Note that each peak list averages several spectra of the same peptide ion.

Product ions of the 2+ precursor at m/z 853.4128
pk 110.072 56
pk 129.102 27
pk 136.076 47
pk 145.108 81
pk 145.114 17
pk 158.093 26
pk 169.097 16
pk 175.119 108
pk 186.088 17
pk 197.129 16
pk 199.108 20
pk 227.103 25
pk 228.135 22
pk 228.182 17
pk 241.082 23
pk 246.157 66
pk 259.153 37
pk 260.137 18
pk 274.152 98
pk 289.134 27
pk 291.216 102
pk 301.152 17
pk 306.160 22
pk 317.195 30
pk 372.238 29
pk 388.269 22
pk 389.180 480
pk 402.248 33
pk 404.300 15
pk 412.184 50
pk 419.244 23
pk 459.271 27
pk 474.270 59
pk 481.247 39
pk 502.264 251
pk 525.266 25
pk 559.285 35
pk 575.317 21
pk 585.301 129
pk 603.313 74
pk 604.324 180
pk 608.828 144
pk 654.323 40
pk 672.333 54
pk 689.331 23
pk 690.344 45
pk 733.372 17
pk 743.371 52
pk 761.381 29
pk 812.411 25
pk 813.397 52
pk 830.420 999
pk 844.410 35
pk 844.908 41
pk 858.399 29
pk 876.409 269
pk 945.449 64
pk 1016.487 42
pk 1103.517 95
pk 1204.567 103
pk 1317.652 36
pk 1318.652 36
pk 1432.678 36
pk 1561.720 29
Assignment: [iTRAQ4plex]-EDLTSADPEGQIMR
Match confidence: very high
Could also be: nothing close
Mods: an iTRAQ 4-plex tag on the N-terminus
Chemical formula: C67[13C]3H116N19[15N]O27S
Calculated monoisotopic mass: 1704.8110 Da
Matched intensity: 81%
Source protein: Glycophorin-binding protein 130 (GBP130, Q8I6U8)
Fragment matches: intact tag at 145.108 | y1-NH3 at 158.093 | y1 at 175.119 | int. GQ at 186.088 | int. PE-CO at 199.108 | int. PE at 227.103 | a1 at 246.157 | b1 at 274.152 | y2-NH3 at 289.134 | y2 at 306.160 | b2 at 389.180 | int. PEGQ at 412.184 | y3 at 419.244 | a3 at 474.270 | b3 at 502.264 | int. PEGQI at 525.266 | a4 at 575.317 | b4-H2O at 585.301 | b4 at 603.313 | y5 at 604.324 | b5-H2O at 672.333 | b5 at 690.344 | y6 at 733.372 | b6-H2O at 743.371 | b6 at 761.381 | y7-H2O at 812.411 | y7-NH3 at 813.397 | y7 at 830.420 | prec-H2O²⁺ at 844.410 | prec-NH3²⁺ at 844.908 | b7-H2O at 858.399 | b7 at 876.409 | y8 at 945.449 | y9 at 1016.487 | y10 at 1103.517 | y11 at 1204.567 | y12 at 1317.652 | y12+i at 1318.652 | y13 at 1432.678

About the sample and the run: Sample species: Plasmodium falciparum. The spectra were recorded with HCD fragmentation.